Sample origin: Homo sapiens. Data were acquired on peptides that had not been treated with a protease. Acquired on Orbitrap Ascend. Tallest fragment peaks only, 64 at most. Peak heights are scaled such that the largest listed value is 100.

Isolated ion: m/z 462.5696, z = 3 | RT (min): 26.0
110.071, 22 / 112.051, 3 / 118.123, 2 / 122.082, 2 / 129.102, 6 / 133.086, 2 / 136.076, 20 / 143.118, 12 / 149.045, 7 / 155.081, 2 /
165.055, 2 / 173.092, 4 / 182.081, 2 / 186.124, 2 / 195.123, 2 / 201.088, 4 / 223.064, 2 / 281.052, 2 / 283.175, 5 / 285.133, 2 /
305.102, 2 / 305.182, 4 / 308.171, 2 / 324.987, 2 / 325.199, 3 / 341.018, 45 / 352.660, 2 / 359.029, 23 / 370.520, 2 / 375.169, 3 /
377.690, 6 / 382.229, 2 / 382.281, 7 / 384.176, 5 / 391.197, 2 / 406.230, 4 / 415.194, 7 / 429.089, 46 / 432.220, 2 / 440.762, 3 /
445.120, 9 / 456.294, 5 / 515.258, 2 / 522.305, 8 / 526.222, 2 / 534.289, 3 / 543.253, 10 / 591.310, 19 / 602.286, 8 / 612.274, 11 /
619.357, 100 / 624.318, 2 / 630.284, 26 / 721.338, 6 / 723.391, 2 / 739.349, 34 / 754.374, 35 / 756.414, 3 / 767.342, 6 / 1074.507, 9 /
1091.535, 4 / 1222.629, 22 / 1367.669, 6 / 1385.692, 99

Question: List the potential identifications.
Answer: REEQSHPARLY
ID confidence: very strong, 99%

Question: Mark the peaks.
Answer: 110.071 [imm H] | 136.076 [imm Y] | 182.081 [y1] | 325.199 [internal-PAR] | 375.169 [b6-H2O^2+] | 384.176 [b6^2+] | 415.194 [b3] | 515.258 [a4] | 522.305 [y4] | 526.222 [b4-NH3] | 543.253 [b4] | 602.286 [a5] | 612.274 [b5-H2O] | 619.357 [y5] | 630.284 [b5] | 739.349 [a6] | 756.414 [y6] | 767.342 [b6] | 1074.507 [b9-NH3] | 1091.535 [b9] | 1385.692 [precursor]

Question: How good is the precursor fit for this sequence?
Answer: The error is +1.6 ppm, given a calculated m/z of 462.5689.

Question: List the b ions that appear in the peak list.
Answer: b3, b4, b5, b6 and b9.

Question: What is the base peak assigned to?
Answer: m/z 619.357 = y5; the last 5 residues (PARLY), charge 1+.

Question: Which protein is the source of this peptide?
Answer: GATOR1 complex protein NPRL2 (NPRL2, Q8WTW4), residues 335 to 345.